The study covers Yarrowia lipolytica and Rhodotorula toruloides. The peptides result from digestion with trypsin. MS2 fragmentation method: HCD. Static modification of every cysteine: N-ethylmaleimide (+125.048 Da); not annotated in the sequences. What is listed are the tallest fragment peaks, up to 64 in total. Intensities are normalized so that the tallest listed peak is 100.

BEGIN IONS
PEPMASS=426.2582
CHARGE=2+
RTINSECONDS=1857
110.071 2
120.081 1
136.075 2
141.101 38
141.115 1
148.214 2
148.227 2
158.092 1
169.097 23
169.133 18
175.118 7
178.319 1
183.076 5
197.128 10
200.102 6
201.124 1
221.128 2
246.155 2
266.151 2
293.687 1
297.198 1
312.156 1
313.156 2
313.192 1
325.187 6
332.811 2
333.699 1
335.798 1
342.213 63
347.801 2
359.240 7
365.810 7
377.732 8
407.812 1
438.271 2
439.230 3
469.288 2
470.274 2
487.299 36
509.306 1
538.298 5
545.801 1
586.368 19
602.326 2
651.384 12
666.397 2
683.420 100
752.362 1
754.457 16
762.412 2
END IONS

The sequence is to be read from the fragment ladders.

The uncharged mass of the precursor at m/z 426.2582 (2+) is 850.502 Da.

With water plus a proton (19.018) as the starting point, the y ladder from the C-terminus reads:
y1 175.118: +156.100 = R
y2 246.155: +71.037 = A
y3 359.240: +113.085 = L/I
y4 487.299: +128.059 = Q
y5 586.368: +99.069 = V
y6 683.420: +97.052 = P
y7 754.457: +71.037 = A
From the final y ion to the whole peptide (MH+): 97.05 = P

b ions in order from the N-terminus, measured from a proton (1.007):
b2 169.097: +168.090 = a gap (could be A + P, in either order)
b3 266.151: +97.054 = P

Peptide matched to the spectrum: PAPVQIAR, computed mass 850.502 Da. The ladders do not distinguish L from I.

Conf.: near certain
Peak annotations:
- y6, 683.420
- y6^2, 342.213
- a2, 141.101
- y4, 487.299
- b2, 169.097
- y5, 586.368
- int. PV-CO, 169.133
- y7, 754.457
- int. PV, 197.128
- y7^2, 377.732
- y3, 359.240
- y1, 175.118
- int. PVQ, 325.187
- y2, 246.155
- y4-NH3, 470.274
- y6-NH3, 666.397
- b3, 266.151
- y4-H2O, 469.288
- int. PVQI, 438.271
- y1-NH3, 158.092
- y6-NH3^2, 333.699
- int. PVQIA, 509.306
- y5^2, 293.687